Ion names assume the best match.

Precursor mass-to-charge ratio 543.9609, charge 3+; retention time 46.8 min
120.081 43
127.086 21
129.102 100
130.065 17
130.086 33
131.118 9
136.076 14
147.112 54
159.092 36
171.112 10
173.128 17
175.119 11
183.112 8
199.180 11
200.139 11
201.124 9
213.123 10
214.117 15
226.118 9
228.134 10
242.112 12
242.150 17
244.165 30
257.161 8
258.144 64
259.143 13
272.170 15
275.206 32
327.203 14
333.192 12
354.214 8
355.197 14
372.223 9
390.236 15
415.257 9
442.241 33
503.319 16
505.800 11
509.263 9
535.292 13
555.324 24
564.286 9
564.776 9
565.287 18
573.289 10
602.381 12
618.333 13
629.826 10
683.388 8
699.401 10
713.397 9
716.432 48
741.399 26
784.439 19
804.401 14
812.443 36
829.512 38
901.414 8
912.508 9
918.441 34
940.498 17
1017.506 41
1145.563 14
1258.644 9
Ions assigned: y1 = 147.11; y2 = 333.19; y4 = 618.33; y6 = 804.40; y7 = 918.44; y8 = 1017.51; y8++ = 509.26; y9 = 1145.56; y9++ = 573.29; y10 = 1258.64; y10++ = 629.83; b2 = 201.12; b3 = 372.22; y1-H2O = 129.10; y1-NH3 = 130.09; y7-NH3 = 901.41; y9-H2O++ = 564.29; y9-NH3++ = 564.78; b2-H2O = 183.11; b3-H2O = 354.21; b3-NH3 = 355.20; a2 = 173.13; imm(W) = 159.09
Candidate sequences:
- ISK[+43.0058]LQVNADREWK (strong)
Formula: C71H116N22O22
Calculated monoisotopic mass: 1628.8635 Da
Share of listed intensity explained: 38%
Cleavages seen: 9 of 12
From protein: Apple domain-containing protein (DPMN_062230, A0A9D4C9F4)
Precursor neutral mass: 1628.861 Da
Stretches of unproven order: I1-S2, A8-D9, R10-E11

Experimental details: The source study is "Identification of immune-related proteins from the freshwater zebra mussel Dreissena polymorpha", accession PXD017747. Sample from Dreissena polymorpha. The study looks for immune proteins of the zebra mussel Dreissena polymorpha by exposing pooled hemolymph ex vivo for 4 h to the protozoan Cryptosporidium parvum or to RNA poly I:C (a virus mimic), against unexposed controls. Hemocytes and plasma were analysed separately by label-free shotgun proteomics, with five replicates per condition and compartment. Digestion enzyme: trypsin. The mass spectrometer used for acquisition was Q Exactive HF.